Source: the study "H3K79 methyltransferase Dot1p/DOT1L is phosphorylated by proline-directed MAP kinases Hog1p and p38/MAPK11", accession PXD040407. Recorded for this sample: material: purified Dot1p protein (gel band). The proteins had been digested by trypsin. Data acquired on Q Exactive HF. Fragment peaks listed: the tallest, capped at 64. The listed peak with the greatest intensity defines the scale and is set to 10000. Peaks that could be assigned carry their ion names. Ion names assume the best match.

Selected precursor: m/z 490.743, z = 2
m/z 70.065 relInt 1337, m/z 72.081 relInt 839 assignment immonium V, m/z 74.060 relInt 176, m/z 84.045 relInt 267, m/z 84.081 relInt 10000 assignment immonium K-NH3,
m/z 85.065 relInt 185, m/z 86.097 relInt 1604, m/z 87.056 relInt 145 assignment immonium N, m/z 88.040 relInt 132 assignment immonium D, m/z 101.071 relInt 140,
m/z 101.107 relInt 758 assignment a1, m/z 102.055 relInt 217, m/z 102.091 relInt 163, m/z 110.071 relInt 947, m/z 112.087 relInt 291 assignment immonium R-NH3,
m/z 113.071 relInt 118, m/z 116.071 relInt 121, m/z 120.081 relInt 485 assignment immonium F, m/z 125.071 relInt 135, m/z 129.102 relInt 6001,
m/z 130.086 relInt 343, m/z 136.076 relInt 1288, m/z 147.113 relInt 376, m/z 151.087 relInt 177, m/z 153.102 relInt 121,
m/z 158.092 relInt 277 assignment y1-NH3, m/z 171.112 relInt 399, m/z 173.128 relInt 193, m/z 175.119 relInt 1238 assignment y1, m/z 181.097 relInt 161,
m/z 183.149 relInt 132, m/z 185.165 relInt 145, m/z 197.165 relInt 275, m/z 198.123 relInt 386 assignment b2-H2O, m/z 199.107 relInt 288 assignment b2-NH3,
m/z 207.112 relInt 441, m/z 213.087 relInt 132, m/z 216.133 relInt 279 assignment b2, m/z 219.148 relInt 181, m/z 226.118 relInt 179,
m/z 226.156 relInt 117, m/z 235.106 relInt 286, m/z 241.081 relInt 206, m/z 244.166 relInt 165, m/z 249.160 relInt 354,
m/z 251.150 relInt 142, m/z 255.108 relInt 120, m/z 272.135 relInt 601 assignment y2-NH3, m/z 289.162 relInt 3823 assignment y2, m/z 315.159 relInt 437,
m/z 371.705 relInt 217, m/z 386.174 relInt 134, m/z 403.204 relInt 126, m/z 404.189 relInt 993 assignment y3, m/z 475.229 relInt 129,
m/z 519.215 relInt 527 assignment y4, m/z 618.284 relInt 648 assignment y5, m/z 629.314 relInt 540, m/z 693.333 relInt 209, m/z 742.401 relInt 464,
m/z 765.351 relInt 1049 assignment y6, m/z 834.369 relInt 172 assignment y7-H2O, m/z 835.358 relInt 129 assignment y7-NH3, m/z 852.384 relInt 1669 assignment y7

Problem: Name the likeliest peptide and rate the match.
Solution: KSFVDN(deam)NR (99%)

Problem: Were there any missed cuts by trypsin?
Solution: missed=1; after K1.

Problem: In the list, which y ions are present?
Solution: y1, y2, y3, y4, y5, y6 and y7.

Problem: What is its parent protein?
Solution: Histone-lysine N-methyltransferase, H3 lysine-79 specific (DOT1, Q04089), residues 458 to 465.